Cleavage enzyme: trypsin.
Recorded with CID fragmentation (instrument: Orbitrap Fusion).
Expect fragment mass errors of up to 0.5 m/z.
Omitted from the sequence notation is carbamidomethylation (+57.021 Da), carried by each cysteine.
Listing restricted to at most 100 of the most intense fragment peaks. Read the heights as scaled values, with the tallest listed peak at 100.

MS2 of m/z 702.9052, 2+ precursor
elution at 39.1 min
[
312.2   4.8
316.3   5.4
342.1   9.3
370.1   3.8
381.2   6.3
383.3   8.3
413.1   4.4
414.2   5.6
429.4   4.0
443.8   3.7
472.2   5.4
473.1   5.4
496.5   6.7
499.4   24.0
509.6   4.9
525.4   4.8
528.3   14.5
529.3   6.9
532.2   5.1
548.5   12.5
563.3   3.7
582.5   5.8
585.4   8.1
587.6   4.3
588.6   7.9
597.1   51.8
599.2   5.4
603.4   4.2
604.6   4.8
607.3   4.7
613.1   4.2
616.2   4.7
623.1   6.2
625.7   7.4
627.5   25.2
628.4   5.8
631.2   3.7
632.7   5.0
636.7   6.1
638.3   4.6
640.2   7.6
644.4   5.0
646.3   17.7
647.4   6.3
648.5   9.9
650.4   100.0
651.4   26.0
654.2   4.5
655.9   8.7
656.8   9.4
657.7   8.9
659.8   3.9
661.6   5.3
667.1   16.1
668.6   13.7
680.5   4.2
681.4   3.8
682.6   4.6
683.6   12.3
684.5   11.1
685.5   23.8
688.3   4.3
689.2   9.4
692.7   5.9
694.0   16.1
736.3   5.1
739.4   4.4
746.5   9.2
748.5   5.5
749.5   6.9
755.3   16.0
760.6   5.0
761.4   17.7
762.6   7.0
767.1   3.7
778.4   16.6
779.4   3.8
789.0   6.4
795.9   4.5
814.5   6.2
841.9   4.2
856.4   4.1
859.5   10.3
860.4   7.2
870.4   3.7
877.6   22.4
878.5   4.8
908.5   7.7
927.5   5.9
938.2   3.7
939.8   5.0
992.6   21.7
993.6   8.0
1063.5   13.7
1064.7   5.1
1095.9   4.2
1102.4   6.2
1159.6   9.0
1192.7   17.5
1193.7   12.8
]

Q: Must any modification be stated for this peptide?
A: No modification to report.

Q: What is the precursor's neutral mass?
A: A neutral mass of 1403.796 Da follows from (m/z − 1.00728) × 2.

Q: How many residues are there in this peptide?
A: 13 residues long.

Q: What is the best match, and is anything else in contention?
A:
- IVEADVQPGLHVK (99%)

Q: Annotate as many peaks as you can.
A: {"342.1": "b(3)", "383.3": "y(3)", "496.5": "y(4)", "528.3": "b(5)", "529.3": "b(5) iso1", "597.1": "y(11)(2+)", "627.5": "b(6)", "628.4": "b(6) iso1", "646.3": "y(12)(2+)", "650.4": "y(6)", "651.4": "y(6) iso1", "694.0": "parent-18(2+)", "755.3": "b(7)", "761.4": "y(7)-17", "778.4": "y(7)", "779.4": "y(7) iso1", "877.6": "y(8)", "878.5": "y(8) iso1", "992.6": "y(9)", "993.6": "y(9) iso1", "1063.5": "y(10)", "1159.6": "b(11)", "1192.7": "y(11)", "1193.7": "y(11) iso1"}

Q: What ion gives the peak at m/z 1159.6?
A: At m/z 1159.6: b(11), corresponding to the first 11 residues (IVEADVQPGLH), charge 1+.

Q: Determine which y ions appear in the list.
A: y3, y4, y6, y7, y8, y9, y10, y11 and y12.

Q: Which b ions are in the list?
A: b3, b5, b6, b7 and b11.